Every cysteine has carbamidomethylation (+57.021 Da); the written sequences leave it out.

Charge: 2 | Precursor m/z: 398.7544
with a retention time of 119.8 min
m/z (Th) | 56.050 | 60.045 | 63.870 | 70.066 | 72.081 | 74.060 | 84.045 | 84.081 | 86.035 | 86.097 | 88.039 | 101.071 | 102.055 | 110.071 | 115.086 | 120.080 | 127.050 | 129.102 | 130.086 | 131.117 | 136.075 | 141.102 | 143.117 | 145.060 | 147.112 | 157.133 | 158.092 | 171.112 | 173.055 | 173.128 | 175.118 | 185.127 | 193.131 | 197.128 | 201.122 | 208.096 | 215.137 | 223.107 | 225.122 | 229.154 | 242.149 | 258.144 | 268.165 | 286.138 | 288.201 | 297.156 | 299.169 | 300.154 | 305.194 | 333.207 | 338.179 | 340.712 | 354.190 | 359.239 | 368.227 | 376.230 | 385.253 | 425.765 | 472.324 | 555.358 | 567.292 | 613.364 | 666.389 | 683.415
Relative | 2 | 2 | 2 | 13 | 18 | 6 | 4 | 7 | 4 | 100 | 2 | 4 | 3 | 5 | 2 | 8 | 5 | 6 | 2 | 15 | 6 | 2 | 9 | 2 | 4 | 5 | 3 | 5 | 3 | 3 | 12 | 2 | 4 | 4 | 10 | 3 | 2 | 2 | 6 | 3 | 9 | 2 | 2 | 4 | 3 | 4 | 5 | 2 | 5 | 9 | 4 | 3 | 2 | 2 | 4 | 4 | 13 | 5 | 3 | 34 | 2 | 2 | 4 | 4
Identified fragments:
mz,ion
175.12,y1
288.20,y2
385.25,y3
555.36,y5
683.42,y6
242.15,b2
299.17,b3
158.09,y1-NH3
368.23,y3-NH3
666.39,y6-NH3
225.12,b2-NH3
143.12,int. GL-CO
171.11,int. GL
268.17,int. GLP
70.07,immonium P
84.05,immonium Q-NH3
86.10,immonium L/I
101.07,immonium Q
Candidates, best first:
1. LQGLPLR (0.99)
Formula: C36H65N11O9
Calculated mass: 795.4967 Da
Matched intensity: 54%
Residues the ladder does not order: none

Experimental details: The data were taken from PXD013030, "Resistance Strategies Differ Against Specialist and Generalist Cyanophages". The sample: organism: Synechococcus; treatment: cyanophage infection. The proteins underwent trypsin digestion. The mass spectrometer used was Q Exactive, with HCD as the fragmentation method.